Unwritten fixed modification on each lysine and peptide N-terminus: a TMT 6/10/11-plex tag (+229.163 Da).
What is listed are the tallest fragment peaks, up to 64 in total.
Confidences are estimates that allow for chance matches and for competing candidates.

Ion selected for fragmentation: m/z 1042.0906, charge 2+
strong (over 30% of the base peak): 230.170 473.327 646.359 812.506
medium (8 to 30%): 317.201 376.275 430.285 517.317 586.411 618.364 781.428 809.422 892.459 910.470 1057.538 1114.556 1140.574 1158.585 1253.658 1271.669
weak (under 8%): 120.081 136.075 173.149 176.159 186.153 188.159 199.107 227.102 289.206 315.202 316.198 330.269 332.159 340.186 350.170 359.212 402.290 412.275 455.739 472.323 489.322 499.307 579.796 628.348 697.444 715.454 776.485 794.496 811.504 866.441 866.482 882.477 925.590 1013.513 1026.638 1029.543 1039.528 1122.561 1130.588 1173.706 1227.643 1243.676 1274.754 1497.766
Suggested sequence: SLSEYTFTLPELPK [almost certain, 99%]
Calculated monoisotopic mass: 2082.1655 Da
Mass error: +0.6 ppm
Share of listed intensity explained: 92%
Cleavages seen: 13 of 13
Protein match: Klaroid, isoform D (koi, A1Z6Q0)
Measured neutral mass: 2082.167 Da
Explained peaks: 120.081 = immonium F; 136.075 = immonium Y; 199.107 = int(PE-CO); 227.102 = int(PE); 230.170 = cleaved tag; 289.206 = a1; 317.201 = b1; 332.159 = int(TFT-H2O); 340.186 = int(LPE); 350.170 = int(TFT); 376.275 = y1; 402.290 = a2; 412.275 = b2-H2O; 430.285 = b2; 473.327 = y2; 489.322 = a3; 499.307 = b3-H2O; 517.317 = b3; 586.411 = y3; 618.364 = a4; 628.348 = b4-H2O; 646.359 = b4; 697.444 = y4-H2O; 715.454 = y4; 781.428 = a5; 794.496 = y5-H2O; 809.422 = b5; 812.506 = y5; 882.477 = a6; 892.459 = b6-H2O; 910.470 = b6; 925.590 = y6; 1026.638 = y7; 1029.543 = a7; 1039.528 = b7-H2O; 1057.538 = b7; 1130.588 = a8; 1140.574 = b8-H2O; 1158.585 = b8; 1173.706 = y8; 1243.676 = a9; 1253.658 = b9-H2O; 1271.669 = b9; 1274.754 = y9; 1497.766 = b11

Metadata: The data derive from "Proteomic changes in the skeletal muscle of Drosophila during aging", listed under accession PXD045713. Organism: Drosophila melanogaster. Recorded for this sample: run type: fraction series; strain: w1118; material: thorax (skeletal muscle), male; mixed conditions: age 1 week and 8 weeks; fraction: 1. Proteolytic enzyme: trypsin. Recorded with HCD fragmentation (instrument: Orbitrap Fusion).